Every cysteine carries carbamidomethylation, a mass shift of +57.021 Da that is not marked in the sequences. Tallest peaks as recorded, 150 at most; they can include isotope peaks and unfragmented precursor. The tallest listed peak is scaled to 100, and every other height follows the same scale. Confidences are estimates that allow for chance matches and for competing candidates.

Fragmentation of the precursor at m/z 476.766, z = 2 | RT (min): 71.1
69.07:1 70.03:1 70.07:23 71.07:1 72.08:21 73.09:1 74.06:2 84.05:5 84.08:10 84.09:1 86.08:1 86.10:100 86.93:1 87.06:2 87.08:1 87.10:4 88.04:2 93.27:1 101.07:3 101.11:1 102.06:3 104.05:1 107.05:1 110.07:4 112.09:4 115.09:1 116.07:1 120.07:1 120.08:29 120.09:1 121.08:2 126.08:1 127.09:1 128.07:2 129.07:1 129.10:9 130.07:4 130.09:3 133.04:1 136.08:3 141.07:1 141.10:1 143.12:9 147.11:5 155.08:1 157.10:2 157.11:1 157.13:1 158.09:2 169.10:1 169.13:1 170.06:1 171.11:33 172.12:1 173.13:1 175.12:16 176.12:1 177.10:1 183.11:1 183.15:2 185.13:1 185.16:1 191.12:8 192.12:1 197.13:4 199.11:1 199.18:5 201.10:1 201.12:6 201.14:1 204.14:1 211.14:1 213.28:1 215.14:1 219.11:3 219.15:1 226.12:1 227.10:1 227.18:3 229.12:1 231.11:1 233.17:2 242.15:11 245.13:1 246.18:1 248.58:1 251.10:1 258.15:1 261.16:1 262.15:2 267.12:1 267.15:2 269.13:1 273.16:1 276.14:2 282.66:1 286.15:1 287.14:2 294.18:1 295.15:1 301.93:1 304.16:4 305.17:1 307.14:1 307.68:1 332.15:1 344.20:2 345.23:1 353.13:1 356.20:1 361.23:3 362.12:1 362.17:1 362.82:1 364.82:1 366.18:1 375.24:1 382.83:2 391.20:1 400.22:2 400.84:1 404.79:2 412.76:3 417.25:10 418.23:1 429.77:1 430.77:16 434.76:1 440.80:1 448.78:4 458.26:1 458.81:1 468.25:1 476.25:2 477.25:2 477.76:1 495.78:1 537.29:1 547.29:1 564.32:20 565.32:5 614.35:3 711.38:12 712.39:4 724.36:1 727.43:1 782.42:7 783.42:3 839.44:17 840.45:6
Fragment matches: 175.12 = y1 +R, 304.16 = y2 +E, 417.25 = y3 +L, 564.32 = y4 +F, 282.66 = y4++, 711.38 = y5 +F, 356.20 = y5++, 782.42 = y6 +A, 839.44 = y7 +G, 171.11 = b2 +LG, 242.15 = b3 +A, 157.11 = y1-H2O, 158.09 = y1-NH3, 286.15 = y2-H2O, 287.14 = y2-NH3, 400.22 = y3-NH3, 547.29 = y4-NH3, 143.12 = a2, 468.25 = precursor-NH3++, 101.07 = int GA-CO, 129.07 = int GA, 191.12 = int AF-CO, 219.11 = int AF, 233.17 = int FL-CO, 261.16 = int FL, 267.15 = int FF-CO, 276.14 = int GAF, 295.15 = int FF, 366.18 = int AFF, 84.05 = Imm-E-H2O, 86.10 = Imm-L/I, 102.06 = Imm-E, 112.09 = Imm-R-NH3, 120.08 = Imm-F, 121.08 = Imm-F isotope, 172.12 = b2 isotope, 176.12 = y1 isotope, 192.12 = int AF-CO isotope, 305.17 = y2 isotope, 565.32 = y4 isotope, 712.39 = y5 isotope, 783.42 = y6 isotope, 840.45 = y7 isotope
Proposed peptide: LGAFFLER 99%
Mods: none
Bond coverage: 7 of 7
Protein match: DNA replication complex GINS protein PSF3 (GINS3, Q9BRX5)
Residues: 43-50
Organism: Homo sapiens
Order not shown by the fragments: none

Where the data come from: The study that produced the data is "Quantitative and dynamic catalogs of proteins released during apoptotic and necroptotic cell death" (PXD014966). The biological source of the sample is Homo sapiens. Recorded for this sample: treatment: vehicle (DMSO); time: 7 h; method: label-free. The sample was digested using trypsin. Fragmentation by HCD.